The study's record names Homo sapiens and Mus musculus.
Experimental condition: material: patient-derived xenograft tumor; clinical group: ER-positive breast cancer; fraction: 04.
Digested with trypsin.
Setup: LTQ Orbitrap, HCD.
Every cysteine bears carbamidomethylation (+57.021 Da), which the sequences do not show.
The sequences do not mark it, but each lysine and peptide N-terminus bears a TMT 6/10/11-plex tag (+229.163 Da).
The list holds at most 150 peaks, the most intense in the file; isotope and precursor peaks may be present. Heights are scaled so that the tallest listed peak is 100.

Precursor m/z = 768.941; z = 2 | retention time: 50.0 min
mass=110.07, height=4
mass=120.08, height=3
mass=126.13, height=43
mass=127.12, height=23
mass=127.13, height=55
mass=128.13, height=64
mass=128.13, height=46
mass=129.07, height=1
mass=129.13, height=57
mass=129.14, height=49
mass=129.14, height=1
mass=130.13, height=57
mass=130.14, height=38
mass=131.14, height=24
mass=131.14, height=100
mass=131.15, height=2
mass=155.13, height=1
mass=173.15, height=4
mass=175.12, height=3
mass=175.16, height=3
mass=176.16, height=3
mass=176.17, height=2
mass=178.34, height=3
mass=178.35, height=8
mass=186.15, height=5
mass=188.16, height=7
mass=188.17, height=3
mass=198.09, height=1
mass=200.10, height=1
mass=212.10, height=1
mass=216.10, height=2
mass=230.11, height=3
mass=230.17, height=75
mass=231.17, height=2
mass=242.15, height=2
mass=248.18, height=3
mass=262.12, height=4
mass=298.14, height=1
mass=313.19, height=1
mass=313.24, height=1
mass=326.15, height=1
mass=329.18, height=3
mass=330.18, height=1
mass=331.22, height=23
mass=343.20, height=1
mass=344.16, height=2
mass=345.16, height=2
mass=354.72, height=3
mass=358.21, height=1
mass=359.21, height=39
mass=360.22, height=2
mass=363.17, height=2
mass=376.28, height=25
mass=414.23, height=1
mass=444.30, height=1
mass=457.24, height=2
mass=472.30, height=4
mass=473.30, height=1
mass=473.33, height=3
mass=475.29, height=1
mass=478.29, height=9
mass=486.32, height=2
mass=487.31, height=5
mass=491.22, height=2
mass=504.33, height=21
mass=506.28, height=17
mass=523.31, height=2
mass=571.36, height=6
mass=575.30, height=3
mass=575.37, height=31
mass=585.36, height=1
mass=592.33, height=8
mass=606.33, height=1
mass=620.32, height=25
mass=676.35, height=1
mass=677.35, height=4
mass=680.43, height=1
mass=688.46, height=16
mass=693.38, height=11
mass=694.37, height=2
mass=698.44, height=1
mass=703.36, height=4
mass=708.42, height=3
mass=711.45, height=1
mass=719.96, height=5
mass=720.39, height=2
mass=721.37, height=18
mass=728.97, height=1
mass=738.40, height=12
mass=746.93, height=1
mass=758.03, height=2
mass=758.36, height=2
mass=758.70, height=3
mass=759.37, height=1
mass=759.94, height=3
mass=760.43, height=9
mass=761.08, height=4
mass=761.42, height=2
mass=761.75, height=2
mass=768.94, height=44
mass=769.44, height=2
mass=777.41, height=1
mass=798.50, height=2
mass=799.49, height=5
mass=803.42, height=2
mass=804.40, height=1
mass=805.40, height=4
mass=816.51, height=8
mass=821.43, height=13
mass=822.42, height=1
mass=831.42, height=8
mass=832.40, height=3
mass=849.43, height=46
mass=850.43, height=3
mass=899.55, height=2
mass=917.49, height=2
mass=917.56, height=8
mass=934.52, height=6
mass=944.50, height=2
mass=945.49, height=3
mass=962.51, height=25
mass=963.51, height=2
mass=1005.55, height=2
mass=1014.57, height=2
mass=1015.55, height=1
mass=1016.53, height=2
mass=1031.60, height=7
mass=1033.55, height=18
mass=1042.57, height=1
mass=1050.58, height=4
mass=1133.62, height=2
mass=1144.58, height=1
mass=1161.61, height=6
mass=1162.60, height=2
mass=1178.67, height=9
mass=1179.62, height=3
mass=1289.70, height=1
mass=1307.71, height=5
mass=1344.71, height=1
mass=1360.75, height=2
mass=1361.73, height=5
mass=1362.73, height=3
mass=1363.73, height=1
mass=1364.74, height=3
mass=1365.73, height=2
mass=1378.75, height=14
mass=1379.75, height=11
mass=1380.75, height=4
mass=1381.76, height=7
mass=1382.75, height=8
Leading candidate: EFNTQLAQK (prob. 0.99)
Mods: only the fixed ones
Theoretical neutral mass: 1535.8713 Da
Intensity explained: 84%
Observed mass: 1535.867 Da
Identified fragments:
- F immonium, 120.08
- tag reporter, 126.13
- tag reporter, 127.12
- tag reporter, 127.13
- tag reporter, 128.13
- tag reporter, 128.13
- tag reporter, 129.13
- tag reporter, 129.14
- tag reporter, 129.14
- tag reporter, 130.13
- tag reporter, 130.14
- tag reporter, 131.14
- tag reporter, 131.14
- tag reporter, 131.15
- internal-NT-H2O, 198.09
- internal-AQ, 200.10
- internal-TQ-H2O, 212.10
- internal-NT, 216.10
- internal-TQ, 230.11
- intact tag, 230.17
- intact tag M+1, 231.17
- internal-QL, 242.15
- internal-FN, 262.12
- internal-QLA, 313.19
- internal-NTQ-H2O, 326.15
- a1, 331.22
- internal-TQL, 343.20
- internal-NTQ, 344.16
- internal-FNT-H2O, 345.16
- b1, 359.21
- b1 M+1, 360.22
- internal-FNT, 363.17
- y1, 376.28
- internal-TQLA, 414.23
- internal-NTQL, 457.24
- a2, 478.29
- y2-H2O, 486.32
- y2-NH3, 487.31
- internal-FNTQ, 491.22
- y2, 504.33
- b2, 506.28
- y3, 575.37
- a3, 592.33
- b3, 620.32
- y4, 688.46
- a4, 693.38
- b4-H2O, 703.36
- b4, 721.37
- p-H2O²⁺, 759.94
- p-NH3²⁺, 760.43
- p²⁺, 768.94
- p²⁺ M+1, 769.44
- y5-NH3, 799.49
- y5, 816.51
- a5, 821.43
- b5-H2O, 831.42
- b5-NH3, 832.40
- b5, 849.43
- b5 M+1, 850.43
- y6-H2O, 899.55
- y6, 917.56
- a6, 934.52
- b6-H2O, 944.50
- b6-NH3, 945.49
- b6, 962.51
- b6 M+1, 963.51
- a7, 1005.55
- y7-NH3, 1014.57
- b7-H2O, 1015.55
- b7-NH3, 1016.53
- y7, 1031.60
- b7, 1033.55
- a8, 1133.62
- b8-NH3, 1144.58
- b8, 1161.61
- y8, 1178.67